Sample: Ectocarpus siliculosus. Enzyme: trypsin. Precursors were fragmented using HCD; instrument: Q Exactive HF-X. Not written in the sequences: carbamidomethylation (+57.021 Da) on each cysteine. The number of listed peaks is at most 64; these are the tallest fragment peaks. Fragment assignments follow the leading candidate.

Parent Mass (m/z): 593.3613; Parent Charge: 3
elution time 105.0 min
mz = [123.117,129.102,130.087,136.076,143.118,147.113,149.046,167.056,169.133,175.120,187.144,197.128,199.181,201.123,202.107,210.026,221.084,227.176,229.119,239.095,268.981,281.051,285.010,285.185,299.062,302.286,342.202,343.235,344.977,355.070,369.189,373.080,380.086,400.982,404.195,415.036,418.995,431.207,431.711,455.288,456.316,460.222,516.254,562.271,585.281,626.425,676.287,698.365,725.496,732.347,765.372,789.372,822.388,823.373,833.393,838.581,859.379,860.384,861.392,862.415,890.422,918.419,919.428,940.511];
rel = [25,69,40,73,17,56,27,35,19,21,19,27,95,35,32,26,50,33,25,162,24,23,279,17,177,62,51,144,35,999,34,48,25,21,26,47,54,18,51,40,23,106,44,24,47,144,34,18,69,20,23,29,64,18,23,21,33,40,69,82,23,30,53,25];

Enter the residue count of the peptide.
Residues: 16.

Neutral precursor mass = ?
First m/z − 1.00728, then × 3: 1777.062 Da.

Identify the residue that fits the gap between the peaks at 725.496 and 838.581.
The residue mass of leucine or isoleucine (L/I) is 113.084, which matches the gap of 113.085.

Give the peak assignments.
  147.113 y(1)
  343.235 y(3)
  456.316 y(4)
  626.425 y(6)
  725.496 y(7)
  838.581 y(8)
  227.176 b(2)
  342.202 b(3)
  455.288 b(4)
  940.511 b(8)
  129.102 y(1)-H2O
  130.087 y(1)-NH3
  199.181 a(2)

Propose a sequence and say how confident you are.
IIDILNEELVGLLPVK 99%

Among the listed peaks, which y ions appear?
y1, y3, y4, y6, y7 and y8.